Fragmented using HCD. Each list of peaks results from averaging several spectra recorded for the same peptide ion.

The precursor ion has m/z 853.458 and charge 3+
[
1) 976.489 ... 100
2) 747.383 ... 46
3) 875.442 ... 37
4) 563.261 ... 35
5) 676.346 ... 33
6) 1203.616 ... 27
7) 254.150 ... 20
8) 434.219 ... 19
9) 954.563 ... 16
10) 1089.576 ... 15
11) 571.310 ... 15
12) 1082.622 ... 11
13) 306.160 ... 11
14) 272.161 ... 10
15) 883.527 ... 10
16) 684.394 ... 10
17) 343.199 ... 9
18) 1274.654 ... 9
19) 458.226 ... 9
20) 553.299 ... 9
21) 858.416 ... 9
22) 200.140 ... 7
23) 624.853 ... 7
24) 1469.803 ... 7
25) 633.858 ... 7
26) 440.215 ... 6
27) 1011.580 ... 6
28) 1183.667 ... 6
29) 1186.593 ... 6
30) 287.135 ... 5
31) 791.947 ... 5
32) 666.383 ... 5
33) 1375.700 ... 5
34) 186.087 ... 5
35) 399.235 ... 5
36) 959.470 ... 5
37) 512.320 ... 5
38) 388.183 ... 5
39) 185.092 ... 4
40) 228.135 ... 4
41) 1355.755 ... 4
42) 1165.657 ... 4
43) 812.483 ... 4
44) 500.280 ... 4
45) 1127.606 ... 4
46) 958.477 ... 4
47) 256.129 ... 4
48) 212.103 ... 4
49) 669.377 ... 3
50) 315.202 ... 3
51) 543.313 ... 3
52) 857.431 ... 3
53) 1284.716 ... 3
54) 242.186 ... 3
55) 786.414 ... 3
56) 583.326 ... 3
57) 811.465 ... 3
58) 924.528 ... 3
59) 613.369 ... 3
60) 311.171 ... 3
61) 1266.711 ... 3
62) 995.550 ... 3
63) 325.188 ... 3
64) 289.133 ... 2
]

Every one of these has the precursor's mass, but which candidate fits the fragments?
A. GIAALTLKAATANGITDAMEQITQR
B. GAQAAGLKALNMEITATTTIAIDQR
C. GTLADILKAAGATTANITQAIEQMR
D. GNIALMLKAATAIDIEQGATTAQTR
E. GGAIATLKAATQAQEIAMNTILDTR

The answer is C.

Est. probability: 99%
Peak assignments: y2 at 306.160, y3 at 434.219, y4 at 563.261, y5 at 676.346, y6 at 747.383, y7 at 875.442, y8 at 976.489, y9 at 1089.576, y10 at 1203.616, y11 at 1274.654, y12 at 1375.700, b3 at 272.161, b4 at 343.199, b5 at 458.226, b6 at 571.310, b7 at 684.394, b8 at 812.483, b9 at 883.527, b10 at 954.563, b11 at 1011.580, b12 at 1082.622, b13 at 1183.667, b14 at 1284.716, b15 at 1355.755, b16 at 1469.803, b17++ at 791.947, y2-NH3 at 289.133, y7-H2O at 857.431, y7-NH3 at 858.416, y8-H2O at 958.477, y8-NH3 at 959.470, y10-NH3 at 1186.593, b3-H2O at 254.150, b4-H2O at 325.188, b5-H2O at 440.215, b6-H2O at 553.299, b7-H2O at 666.383, b13-H2O at 1165.657, b14-H2O at 1266.711, b14-H2O++ at 633.858, b15-H2O++ at 669.377, a4 at 315.202, a6 at 543.313, int(AN) at 186.087, int(KA) at 200.140, int(NI) at 228.135, int(LK) at 242.186, int(TAN) at 287.135, int(TTAN) at 388.183